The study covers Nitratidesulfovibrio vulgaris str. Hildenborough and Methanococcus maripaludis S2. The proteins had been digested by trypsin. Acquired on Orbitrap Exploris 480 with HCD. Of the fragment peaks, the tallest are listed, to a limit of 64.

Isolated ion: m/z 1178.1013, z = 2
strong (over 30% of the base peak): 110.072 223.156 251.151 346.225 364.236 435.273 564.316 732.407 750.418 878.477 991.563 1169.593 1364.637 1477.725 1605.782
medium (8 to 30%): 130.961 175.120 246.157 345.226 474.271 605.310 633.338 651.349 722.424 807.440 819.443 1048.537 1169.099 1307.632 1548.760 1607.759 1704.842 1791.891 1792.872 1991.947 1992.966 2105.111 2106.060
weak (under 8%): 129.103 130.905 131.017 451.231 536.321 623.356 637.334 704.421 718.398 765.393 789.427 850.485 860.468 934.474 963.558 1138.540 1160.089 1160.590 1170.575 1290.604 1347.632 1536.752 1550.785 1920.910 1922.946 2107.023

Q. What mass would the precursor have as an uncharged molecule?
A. In daltons, 2354.188, from (m/z − 1.00728) × 2.

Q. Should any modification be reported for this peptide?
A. No reportable modification.

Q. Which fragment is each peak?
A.
110.072: immonium H
175.120: y1
223.156: a2
246.157: y2
251.151: b2
345.226: y3
346.225: b3-H2O
364.236: b3
435.273: b4
474.271: y4
536.321: a5
564.316: b5
605.310: y5
623.356: a6
633.338: b6-H2O
651.349: b6
718.398: y6
722.424: a7
732.407: b7-H2O
750.418: b7
789.427: b8-H2O
807.440: b8
819.443: y7
850.485: a9
860.468: b9-H2O
878.477: b9
934.474: y8
991.563: b10
1169.099: parent-H2O++
1169.593: parent-NH3++
1364.637: y12
1477.725: y13
1536.752: b15
1548.760: y14
1605.782: y15
1704.842: y16
1791.891: y17
1920.910: y18
1991.947: y19
1992.966: b19-H2O

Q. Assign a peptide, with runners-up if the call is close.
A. HLIAESVGAIGQMNDTIMEVAR, 99%

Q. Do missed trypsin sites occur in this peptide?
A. The peptide contains none.

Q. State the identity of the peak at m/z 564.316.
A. You are looking at b5 at m/z 564.316, which corresponds to the first 5 residues (HLIAE), charge 1+.

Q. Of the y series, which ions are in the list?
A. y1, y2, y3, y4, y5, y6, y7, y8, y12, y13, y14, y15, y16, y17, y18 and y19.

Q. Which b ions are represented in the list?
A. b2, b3, b4, b5, b6, b7, b8, b9, b10 and b15.